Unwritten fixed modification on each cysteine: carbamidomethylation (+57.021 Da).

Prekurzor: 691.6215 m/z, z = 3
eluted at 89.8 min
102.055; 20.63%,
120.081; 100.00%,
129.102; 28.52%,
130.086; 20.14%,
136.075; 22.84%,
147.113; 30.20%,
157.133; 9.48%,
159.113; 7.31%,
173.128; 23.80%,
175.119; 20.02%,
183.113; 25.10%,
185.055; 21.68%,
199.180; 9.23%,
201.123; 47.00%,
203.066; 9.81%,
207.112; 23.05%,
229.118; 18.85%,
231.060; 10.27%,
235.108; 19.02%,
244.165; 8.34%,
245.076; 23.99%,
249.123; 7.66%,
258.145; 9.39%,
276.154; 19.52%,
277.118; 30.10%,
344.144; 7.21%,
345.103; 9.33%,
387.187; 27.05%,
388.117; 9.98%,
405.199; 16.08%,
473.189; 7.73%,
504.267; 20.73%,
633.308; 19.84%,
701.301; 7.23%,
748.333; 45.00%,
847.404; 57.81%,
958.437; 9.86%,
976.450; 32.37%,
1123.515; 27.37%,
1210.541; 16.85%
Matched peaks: 102.06 = imm(E), 120.08 = imm(F), 129.10 = y1-H2O, 130.09 = y1-NH3, 147.11 = y1, 173.13 = internal LS-CO, 183.11 = internal LS-H2O, 201.12 = internal LS, 203.07 = a2, 207.11 = internal SF-CO, 229.12 = internal EV, 231.06 = b2, 235.11 = internal SF, 245.08 = internal DE, 249.12 = internal FE-CO, 258.15 = y2-H2O, 276.15 = y2, 277.12 = internal FE, 344.14 = internal EVD, 345.10 = b3, 387.19 = y3-H2O, 405.20 = y3, 473.19 = internal EVDE, 504.27 = y4, 633.31 = y5, 748.33 = y6, 847.40 = y7, 958.44 = y8-H2O, 976.45 = y8, 1123.52 = y9, 1210.54 = y10
Candidates:
1) DDNEEM(ox)LSFEVDEVEEK | 0.99
Modifications: oxidation on M6
Molecular formula: C85H129N19O39S
Theoretical neutral mass: 2071.8416 Da
Error: +0.5 ppm
Share of listed intensity explained: 87%
Cleavages seen: 12 of 16
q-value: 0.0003
Organism: Stylophora pistillata
Neutral mass: 2071.843 Da

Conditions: The digest was prepared with trypsin. For these measurements the instrument was Q Exactive HF.